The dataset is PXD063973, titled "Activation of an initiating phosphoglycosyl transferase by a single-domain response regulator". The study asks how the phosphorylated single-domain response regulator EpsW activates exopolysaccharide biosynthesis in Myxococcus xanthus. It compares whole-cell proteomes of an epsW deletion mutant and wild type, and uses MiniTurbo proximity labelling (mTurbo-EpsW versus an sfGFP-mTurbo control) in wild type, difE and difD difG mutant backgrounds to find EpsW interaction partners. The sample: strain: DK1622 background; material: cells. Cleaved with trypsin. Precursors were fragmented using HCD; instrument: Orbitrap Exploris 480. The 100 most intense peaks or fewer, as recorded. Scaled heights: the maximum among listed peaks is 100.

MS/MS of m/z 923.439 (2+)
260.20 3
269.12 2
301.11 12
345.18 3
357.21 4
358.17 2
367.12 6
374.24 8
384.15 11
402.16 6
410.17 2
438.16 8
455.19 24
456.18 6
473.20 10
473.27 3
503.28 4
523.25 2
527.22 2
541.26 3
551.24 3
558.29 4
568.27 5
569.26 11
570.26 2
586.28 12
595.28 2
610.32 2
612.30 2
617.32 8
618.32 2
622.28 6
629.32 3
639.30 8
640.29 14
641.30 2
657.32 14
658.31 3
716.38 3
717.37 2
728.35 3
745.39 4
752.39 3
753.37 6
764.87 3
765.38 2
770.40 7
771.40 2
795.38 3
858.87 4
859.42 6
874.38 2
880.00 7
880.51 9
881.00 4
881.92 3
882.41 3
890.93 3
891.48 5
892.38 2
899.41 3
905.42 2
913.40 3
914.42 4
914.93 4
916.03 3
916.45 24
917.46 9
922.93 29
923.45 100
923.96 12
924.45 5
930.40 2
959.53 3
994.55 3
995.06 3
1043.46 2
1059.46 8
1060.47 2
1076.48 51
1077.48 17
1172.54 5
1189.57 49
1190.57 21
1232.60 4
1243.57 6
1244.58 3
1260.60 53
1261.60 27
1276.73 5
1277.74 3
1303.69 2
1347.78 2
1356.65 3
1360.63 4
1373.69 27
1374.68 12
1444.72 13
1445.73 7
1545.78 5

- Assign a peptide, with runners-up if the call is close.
  DNATALALC(+57.02)GNQNENLK
Confidence in the match: high
Could also be: -

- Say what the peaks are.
  260.20 y2 | 301.11 b3 | 357.21 y3-NH3 | 358.17 int NATA | 374.24 y3 | 384.15 b4-H2O | 402.16 b4 | 455.19 b5-H2O | 456.18 b5-NH3 | 473.20 b5 | 503.28 y4 | 558.29 a6 | 568.27 b6-H2O | 569.26 b6-NH3 | 570.26 b6-NH3 13C | 586.28 b6 | 595.28 y10^2+ | 617.32 y5 | 622.28 y11-NH3^2+ | 629.32 a7 | 639.30 b7-H2O | 640.29 b7-NH3 | 641.30 b7-NH3 13C | 657.32 b7 | 728.35 y6-NH3 | 745.39 y6 | 752.39 b8-H2O | 753.37 b8-NH3 | 764.87 y14-NH3^2+ | 770.40 b8 | 771.40 b8 13C | 859.42 y7 | 899.41 y8-NH3 | 913.40 b9-NH3 | 914.42 prec-H2O^2+ | 914.93 prec-H2O^2+ 13C | 916.45 y8 | 1059.46 y9-NH3 | 1060.47 y9-NH3 13C | 1076.48 y9 | 1077.48 y9 13C | 1172.54 y10-NH3 | 1189.57 y10 | 1190.57 y10 13C | 1243.57 y11-NH3 | 1244.58 y11-NH3 13C | 1260.60 y11 | 1261.60 y11 13C | 1356.65 y12-NH3 | 1373.69 y12 | 1444.72 y13 | 1445.73 y13 13C | 1545.78 y14

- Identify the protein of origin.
  PhoH-like protein (MXAN_4738, Q1D373), residues 23 to 39.

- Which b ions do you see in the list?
  b3, b4, b5, b6, b7 and b8.

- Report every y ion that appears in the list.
  y2, y3, y4, y5, y6, y7, y8, y9, y10, y11, y12, y13 and y14.